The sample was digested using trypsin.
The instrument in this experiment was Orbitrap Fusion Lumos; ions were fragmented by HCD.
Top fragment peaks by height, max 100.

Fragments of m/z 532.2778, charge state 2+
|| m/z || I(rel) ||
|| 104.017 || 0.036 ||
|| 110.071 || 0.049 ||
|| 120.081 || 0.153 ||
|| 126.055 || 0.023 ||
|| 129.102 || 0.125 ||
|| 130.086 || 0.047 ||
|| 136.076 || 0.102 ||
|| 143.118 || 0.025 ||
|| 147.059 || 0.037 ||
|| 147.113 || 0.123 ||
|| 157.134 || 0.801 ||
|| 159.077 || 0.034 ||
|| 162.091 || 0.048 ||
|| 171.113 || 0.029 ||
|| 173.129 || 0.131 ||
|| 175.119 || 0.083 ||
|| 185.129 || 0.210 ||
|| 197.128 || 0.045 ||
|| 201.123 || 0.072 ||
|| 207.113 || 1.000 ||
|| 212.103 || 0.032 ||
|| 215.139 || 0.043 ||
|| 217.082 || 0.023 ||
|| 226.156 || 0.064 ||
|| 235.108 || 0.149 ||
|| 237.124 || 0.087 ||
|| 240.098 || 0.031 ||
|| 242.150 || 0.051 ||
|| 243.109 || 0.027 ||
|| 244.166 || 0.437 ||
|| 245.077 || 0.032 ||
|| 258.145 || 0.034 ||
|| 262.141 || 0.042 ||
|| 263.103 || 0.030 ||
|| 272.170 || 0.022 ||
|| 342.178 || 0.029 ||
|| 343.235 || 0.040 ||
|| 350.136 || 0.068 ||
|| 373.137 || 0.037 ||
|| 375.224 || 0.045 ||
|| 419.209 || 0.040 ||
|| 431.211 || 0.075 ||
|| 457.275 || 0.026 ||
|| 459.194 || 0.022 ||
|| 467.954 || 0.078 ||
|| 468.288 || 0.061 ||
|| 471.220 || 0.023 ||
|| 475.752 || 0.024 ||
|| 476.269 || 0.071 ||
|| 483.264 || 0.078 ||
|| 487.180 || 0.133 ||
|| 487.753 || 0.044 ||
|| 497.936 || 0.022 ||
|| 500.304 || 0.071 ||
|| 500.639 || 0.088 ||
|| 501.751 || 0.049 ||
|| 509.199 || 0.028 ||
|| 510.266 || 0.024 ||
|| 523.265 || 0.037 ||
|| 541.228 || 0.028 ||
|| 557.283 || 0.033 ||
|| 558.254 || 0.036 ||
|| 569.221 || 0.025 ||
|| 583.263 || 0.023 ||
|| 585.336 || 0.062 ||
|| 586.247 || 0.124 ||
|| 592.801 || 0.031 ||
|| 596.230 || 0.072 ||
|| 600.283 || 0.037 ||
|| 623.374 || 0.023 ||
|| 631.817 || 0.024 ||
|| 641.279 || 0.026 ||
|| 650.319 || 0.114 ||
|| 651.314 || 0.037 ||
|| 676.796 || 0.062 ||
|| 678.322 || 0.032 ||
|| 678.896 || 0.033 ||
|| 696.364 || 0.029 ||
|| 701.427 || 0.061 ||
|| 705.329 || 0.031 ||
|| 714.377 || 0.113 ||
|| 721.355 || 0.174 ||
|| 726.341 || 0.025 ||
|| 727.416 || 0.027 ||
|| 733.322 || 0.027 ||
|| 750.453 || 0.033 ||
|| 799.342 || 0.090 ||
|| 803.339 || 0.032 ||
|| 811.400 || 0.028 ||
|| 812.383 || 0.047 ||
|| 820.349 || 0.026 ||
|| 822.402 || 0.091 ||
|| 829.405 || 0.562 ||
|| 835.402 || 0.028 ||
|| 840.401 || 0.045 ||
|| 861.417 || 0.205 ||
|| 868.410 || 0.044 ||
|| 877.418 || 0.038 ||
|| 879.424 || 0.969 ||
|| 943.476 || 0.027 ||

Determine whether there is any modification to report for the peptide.
Yes, this peptide carries propionamide on C6.

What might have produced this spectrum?
AIGTAC[Propionamide]TLDK (90%)

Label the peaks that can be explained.
y8 at 879.42, a2 at 157.13, b2 at 185.13, y8-H2O at 861.42, y6 at 721.36, y1-H2O at 129.10, y1 at 147.11, y5 at 650.32, y7 at 822.40, y8-H2O++ at 431.21, y4 at 476.27, b3 at 242.15, y1-NH3 at 130.09, y3 at 375.22, y9-H2O++ at 487.75, y2 at 262.14

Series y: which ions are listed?
y1, y2, y3, y4, y5, y6, y7 and y8.

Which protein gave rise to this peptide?
C2 domain-containing protein 5 (C2CD5, Q86YS7), residues 238 to 247.

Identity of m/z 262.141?
m/z 262.141 is labelled y2, which refers to the last 2 residues (DK), charge 1+.

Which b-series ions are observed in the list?
b2 and b3.